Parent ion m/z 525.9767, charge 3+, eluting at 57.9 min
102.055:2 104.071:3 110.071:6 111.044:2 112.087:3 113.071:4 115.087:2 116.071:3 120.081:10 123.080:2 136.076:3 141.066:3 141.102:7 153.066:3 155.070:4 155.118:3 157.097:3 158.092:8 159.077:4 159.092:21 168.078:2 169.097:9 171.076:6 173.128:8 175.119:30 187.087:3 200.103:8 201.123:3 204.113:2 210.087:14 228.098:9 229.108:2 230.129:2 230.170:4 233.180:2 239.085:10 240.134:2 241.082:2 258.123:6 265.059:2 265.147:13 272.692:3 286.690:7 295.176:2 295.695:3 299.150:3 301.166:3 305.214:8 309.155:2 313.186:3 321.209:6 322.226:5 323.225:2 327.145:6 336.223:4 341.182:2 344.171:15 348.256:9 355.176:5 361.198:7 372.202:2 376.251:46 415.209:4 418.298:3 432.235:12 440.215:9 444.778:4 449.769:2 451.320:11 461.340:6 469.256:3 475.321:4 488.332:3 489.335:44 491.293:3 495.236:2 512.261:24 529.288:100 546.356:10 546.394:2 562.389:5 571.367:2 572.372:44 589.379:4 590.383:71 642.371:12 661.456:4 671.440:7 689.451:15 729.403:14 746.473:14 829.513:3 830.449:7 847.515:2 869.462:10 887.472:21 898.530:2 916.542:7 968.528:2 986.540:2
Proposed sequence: (tmtpro)-ALTVGTSIPAWR (99%)
Molecular formula: C66[13C]7H119N17[15N]2O19; Precursor mass error: -1.4 ppm; Explained intensity: 73%; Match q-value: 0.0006; Source protein: Protein FAM171A2 (FAM171A2, A8MVW0); Organism: Homo sapiens; Order not fixed by the main ion series: none
Fragment annotation: 112.087 is imm R-17; 141.066 is int. GT-18; 141.102 is int. PA-28; 157.097 is int. VG; 158.092 is y1-17; 159.077 is int. GT; 159.092 is imm W; 169.097 is int. PA; 173.128 is int. TV-28; 175.119 is y1; 201.123 is int. TV; 230.129 is int. AW-28; 258.123 is int. AW; 265.147 is y4^2; 305.214 is tag ion; 344.171 is y2-17; 348.256 is a1; 355.176 is int. PAW; 361.198 is y2; 376.251 is b1; 415.209 is y3-17; 432.235 is y3; 461.340 is a2; 489.335 is b2; 512.261 is y4-17; 529.288 is y4; 562.389 is a3; 572.372 is b3-18; 590.383 is b3; 642.371 is y5; 661.456 is a4; 671.440 is b4-18; 689.451 is b4; 729.403 is y6; 746.473 is b5; 829.513 is b6-18; 830.449 is y7; 847.515 is b6; 869.462 is y8-18; 887.472 is y8; 916.542 is b7-18; 968.528 is y9-18; 986.540 is y9

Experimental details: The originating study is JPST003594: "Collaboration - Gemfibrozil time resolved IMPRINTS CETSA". Material from Homo sapiens was analysed. Sample conditions: strain: PC3; fraction: 18. Protein digestion was performed with trypsin. The spectra come from Q Exactive, and fragmentation was by HCD.